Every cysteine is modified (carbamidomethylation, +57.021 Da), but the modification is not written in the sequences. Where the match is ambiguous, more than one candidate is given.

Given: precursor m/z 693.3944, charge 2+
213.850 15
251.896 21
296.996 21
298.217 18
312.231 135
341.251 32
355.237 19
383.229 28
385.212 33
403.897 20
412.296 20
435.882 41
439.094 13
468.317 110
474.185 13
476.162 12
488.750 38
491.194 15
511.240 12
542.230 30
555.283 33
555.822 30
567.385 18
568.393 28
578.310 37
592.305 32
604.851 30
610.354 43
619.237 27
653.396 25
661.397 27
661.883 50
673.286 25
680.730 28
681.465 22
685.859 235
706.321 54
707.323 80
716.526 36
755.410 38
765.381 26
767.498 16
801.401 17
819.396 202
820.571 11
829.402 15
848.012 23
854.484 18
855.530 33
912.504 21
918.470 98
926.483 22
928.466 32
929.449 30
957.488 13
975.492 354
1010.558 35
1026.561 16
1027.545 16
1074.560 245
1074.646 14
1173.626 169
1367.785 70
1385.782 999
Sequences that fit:
* IVVVGVISSM(+15.99)HTK, very high
Modifications: oxidation on M10
Chemical formula: C61H108N16O18S
Calculated monoisotopic mass: 1384.7748 Da
Matched intensity: 62%
Cleavages seen: 7 of 12
Protein match: Carnitine O-palmitoyltransferase 1, liver isoform (Cpt1a, P97742)
Protein's organism: Mus musculus
Order taken from the database: I1-V2, S9-K13
Fragment ions:
m/z 706.32: y(6)
m/z 819.40: y(7)
m/z 918.47: y(8)
m/z 975.49: y(9)
m/z 1074.56: y(10)
m/z 1173.63: y(11)
m/z 312.23: b(3)
m/z 468.32: b(5)
m/z 567.39: b(6)
m/z 767.50: b(8)
m/z 957.49: y(9)-H2O
m/z 1010.56: y(10)-CH4SO
m/z 578.31: y(11)-H2O++
m/z 661.40: parent-CH4SO++
m/z 1385.78: parent

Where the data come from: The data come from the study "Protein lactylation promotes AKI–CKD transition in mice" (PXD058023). Sample from Mus musculus. Conditions of this sample: material: kidney. Digestion was done with trypsin. Instrument of acquisition: timsTOF Pro. The peak lists were processed by MaxQuant, which moves fragments of known charge to their 1+ m/z.